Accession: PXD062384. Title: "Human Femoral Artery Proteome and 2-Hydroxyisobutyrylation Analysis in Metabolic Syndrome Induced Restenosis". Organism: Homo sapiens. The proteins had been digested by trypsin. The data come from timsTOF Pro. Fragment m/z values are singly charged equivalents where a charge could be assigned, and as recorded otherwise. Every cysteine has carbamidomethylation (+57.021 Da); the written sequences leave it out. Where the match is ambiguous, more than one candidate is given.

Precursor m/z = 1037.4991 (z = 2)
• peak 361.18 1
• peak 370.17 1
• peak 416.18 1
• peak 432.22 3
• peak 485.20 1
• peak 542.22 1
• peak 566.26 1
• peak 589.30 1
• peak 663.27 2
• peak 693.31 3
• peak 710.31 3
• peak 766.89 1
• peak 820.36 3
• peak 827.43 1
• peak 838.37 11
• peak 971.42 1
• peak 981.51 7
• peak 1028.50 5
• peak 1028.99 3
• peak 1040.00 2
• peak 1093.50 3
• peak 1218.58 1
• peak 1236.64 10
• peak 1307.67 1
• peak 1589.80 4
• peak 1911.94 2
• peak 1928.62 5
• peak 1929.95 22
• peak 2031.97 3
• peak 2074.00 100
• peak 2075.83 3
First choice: GSPGADGPAGAPGTPGPQGIAGQ[Deamidated]R - highly likely
Modifications: deamidation on Q23
Molecular formula: C86H136N28O32
Mass error: -1.9 ppm
Bond coverage: 11 of 23
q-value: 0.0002
Neutral mass: 2072.984 Da
Fragment annotation: 361.18 y3; 370.17 b5; 432.22 y4; 485.20 b6; 542.22 b7; 710.31 b9; 766.89 y17++; 820.36 b11-H2O; 827.43 y8; 838.37 b11; 981.51 y10; 1028.50 precursor-H2O++; 1028.99 precursor-NH3++; 1093.50 b14; 1236.64 y13; 1307.67 y14; 1589.80 y18; 1911.94 y22-H2O; 1929.95 y22; 2074.00 precursor